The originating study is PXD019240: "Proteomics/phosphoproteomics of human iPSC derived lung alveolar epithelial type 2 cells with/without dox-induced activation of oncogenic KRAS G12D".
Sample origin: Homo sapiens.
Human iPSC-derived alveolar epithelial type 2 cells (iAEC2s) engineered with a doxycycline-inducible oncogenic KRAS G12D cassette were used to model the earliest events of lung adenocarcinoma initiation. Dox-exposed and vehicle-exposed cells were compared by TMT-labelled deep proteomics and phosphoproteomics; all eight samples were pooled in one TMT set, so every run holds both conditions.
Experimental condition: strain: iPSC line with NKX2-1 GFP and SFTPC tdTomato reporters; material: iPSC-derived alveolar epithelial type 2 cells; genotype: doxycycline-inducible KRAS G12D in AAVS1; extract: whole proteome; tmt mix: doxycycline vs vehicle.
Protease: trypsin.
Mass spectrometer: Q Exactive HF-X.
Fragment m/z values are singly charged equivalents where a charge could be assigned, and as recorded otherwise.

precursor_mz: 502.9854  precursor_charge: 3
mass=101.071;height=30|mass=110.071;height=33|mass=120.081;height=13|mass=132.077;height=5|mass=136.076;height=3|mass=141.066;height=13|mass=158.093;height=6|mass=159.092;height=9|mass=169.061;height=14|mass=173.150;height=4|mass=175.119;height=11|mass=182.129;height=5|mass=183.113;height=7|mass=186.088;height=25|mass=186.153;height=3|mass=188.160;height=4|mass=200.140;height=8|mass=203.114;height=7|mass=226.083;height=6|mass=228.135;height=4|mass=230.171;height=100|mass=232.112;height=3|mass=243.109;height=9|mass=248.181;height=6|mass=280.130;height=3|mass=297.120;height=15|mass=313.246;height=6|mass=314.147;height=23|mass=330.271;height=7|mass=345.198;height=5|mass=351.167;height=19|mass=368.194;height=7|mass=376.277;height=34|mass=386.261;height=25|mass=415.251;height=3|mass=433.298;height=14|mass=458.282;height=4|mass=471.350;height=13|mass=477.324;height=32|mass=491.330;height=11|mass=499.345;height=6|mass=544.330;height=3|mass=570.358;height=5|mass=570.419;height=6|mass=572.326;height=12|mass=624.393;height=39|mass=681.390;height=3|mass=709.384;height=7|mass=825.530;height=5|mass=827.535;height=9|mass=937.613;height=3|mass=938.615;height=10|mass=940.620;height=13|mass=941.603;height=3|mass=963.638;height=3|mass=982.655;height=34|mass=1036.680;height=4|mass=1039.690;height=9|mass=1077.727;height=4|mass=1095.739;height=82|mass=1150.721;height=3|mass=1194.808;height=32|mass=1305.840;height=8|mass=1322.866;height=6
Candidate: ANQVLK(+229.16)FTK(+229.16)
Reliability: firm, 99%
Modified residues: a TMT 6/10/11-plex tag on K6 and a TMT 6/10/11-plex tag on K9; Calculated monoisotopic mass: 1505.9335 Da; Intensity explained: 41%; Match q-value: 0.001; Protein's organism: Homo sapiens; Observed mass: 1505.934 Da
Explained peaks: 230.171 is cleaved tag; 624.393 is y(3); 376.277 is y(1); 477.324 is y(2); 101.071 is imm. Q; 186.088 is b(2); 314.147 is b(3); 297.120 is b(3)-17; 169.061 is b(2)-17; 120.081 is imm. F; 491.330 is y(4)(2+); 570.419 is internal VLK(+229.16); 158.093 is a(2); 963.638 is y(4)-18